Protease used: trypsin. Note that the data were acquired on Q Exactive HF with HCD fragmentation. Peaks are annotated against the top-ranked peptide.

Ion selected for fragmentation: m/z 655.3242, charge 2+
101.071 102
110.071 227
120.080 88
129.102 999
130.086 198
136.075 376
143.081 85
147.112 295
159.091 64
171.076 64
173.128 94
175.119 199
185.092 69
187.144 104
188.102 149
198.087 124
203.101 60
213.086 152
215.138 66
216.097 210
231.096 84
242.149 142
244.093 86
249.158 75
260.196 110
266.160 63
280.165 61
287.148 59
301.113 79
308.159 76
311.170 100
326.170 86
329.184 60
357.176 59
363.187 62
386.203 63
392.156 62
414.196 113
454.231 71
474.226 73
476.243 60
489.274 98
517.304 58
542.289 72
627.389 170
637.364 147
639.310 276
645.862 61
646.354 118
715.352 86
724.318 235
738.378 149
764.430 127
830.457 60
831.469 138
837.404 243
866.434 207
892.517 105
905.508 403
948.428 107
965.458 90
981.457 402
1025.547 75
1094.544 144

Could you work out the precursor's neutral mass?
1308.634 Da; that is (m/z − 1.00728) times 2.

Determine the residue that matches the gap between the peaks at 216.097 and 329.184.
Measured gap 113.087 versus residue mass 113.084: a match to leucine or isoleucine (L/I).

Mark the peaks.
y1+ +R at 175.119 | y4+ +ETA at 476.243 | y5+ +Y at 639.310 | y6+ +V at 738.378 | y7+ +Q at 866.434 | y8+ +D at 981.457 | y9+ +I at 1094.544 | b2+ +NT at 216.097 | b3+ +I at 329.184 | b2-H2O+ at 198.087 | b3-H2O+ at 311.170 | a2+ at 188.102 | internal IDQ at 357.176 | immonium Q at 101.071 | immonium Y at 136.075

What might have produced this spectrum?
NTIDQVYETAR
Estimated confidence: 99%
Other candidates: n/a
Apparently also in the isolation window: ETIQITEMSEK (2+, m/z 654.82): y1+ at 147.112 | b2+ at 231.096 | y3+ at 363.187 | y6+ at 724.318 | y7+ at 837.404 | y8+ at 965.458